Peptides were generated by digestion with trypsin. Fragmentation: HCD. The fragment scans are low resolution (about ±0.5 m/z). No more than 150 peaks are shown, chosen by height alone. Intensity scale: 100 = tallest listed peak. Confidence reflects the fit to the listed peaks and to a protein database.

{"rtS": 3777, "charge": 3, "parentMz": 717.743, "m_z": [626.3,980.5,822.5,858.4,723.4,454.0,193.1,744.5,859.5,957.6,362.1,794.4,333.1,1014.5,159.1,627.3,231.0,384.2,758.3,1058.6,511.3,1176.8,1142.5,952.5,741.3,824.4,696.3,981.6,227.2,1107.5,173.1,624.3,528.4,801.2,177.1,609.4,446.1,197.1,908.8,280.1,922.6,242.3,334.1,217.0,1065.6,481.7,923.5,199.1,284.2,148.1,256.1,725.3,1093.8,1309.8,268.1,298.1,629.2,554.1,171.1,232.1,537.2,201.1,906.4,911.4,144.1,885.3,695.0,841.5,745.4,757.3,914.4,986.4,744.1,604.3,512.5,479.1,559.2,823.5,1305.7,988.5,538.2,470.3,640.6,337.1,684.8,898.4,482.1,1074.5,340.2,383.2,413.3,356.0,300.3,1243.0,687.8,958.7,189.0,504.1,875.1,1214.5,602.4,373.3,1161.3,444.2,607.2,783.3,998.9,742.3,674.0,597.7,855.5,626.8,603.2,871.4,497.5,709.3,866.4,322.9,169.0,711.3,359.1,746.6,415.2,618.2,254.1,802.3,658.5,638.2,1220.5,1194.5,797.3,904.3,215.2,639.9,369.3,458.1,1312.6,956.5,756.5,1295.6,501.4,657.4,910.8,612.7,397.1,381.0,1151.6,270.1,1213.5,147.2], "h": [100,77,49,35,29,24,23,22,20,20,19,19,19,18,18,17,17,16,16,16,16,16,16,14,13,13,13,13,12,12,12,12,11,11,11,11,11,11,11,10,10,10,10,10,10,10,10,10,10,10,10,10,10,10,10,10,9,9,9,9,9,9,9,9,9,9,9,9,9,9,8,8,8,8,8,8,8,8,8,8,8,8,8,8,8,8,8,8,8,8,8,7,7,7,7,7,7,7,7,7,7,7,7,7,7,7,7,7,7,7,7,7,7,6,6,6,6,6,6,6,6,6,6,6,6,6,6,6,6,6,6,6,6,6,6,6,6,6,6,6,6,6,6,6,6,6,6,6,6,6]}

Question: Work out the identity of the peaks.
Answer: 147.2 y1, 333.1 y3, 446.1 y4, 559.2 y5, 280.1 y5 2+, 744.5 y7, 858.4 y8, 957.6 y9, 1058.6 y10, 885.3 y17 2+, 270.1 b2, 383.2 b3, 511.3 b4, 626.3 b5, 723.4 b6, 362.1 b6 2+, 822.5 b7, 980.5 b9, 794.4 a7, 952.5 a9, 745.4 y7 13C, 823.5 b7 13C, 859.5 y8 13C, 958.7 y9 13C, 981.6 b9 13C

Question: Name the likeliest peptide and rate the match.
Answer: RLIQDPVTGLTVNGQIIGEK
Match confidence: firm, 99%

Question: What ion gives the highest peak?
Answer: What appears at m/z 626.3 is b5, namely the first 5 residues (RLIQD), charge 1+.

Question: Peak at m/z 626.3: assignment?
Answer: At m/z 626.3 the ion is b5, which denotes the first 5 residues (RLIQD), charge 1+.

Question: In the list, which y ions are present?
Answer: y1, y3, y4, y5, y7, y8, y9, y10 and y17.